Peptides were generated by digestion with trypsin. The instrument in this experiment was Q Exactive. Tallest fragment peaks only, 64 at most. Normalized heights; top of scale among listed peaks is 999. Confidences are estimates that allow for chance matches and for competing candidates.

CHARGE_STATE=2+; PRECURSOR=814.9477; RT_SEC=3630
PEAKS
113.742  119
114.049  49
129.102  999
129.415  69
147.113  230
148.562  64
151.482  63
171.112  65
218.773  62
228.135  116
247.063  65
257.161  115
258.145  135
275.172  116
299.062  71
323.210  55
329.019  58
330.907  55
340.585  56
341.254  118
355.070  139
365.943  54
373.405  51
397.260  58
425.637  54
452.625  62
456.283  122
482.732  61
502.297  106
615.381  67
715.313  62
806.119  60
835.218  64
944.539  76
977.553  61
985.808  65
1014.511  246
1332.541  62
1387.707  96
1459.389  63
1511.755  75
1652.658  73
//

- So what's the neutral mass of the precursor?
  The m/z less the proton mass (1.00728), all multiplied by 2, is 1627.881 Da.

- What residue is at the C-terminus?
  The residue is lysine (K).

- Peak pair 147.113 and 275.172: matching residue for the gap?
  A difference of 128.059 is observed; it matches glutamine (Q), residue mass 128.059.

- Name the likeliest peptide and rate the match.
  KLVDNDDTILNLQK
Confidence: confident
Other possibilities: -

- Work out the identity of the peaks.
  129.102 [y1-H2O], 147.113 [y1], 257.161 [y2-H2O], 258.145 [y2-NH3], 275.172 [y2], 341.254 [b3], 456.283 [b4], 502.297 [y4], 615.381 [y5], 944.539 [y8], 1014.511 [b9], 1387.707 [y12]

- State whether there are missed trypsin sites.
  1, on the C-terminal side of K1.

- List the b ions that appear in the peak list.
  b3, b4 and b9.